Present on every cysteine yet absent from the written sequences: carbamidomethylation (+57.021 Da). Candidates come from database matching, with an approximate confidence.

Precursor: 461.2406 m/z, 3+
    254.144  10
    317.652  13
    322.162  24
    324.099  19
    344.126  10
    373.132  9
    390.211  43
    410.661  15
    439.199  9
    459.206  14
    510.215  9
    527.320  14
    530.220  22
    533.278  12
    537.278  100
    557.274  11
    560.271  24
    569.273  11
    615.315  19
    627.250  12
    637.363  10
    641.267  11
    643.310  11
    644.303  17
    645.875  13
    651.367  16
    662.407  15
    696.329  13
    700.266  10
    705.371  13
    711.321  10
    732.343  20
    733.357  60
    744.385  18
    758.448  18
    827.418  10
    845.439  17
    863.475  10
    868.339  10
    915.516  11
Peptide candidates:
* TGDKGTTALFGGTR | 90%
PTMs: none
Error: +0.2 ppm
Intensity explained: 35%
Species: Flavobacterium johnsoniae
Precursor neutral mass: 1380.700 Da
Stretches of unproven order: T1-T6, T7-A8, G11-R14
Peak identities: 390.21 -> y4, 537.28 -> y5 +F, 560.27 -> b6, 732.34 -> b8 +TA, 845.44 -> b9 +L, 643.31 -> b7-H2O, 322.16 -> b7-H2O^2, 827.42 -> b9-H2O

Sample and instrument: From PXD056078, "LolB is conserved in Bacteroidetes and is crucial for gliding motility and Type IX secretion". This sample is of Flavobacterium johnsoniae origin. Membranes pelleted by ultracentrifugation, inner membrane solubilized with N-lauroylsarcosine; FASP trypsin digestion; nanoElute2 60 min gradient, C18 25 cm column; timsTOF Pro PASEF; PEAKS label-free quantification. Cleavage enzyme: trypsin. Tandem mass spectra were obtained on timsTOF Pro.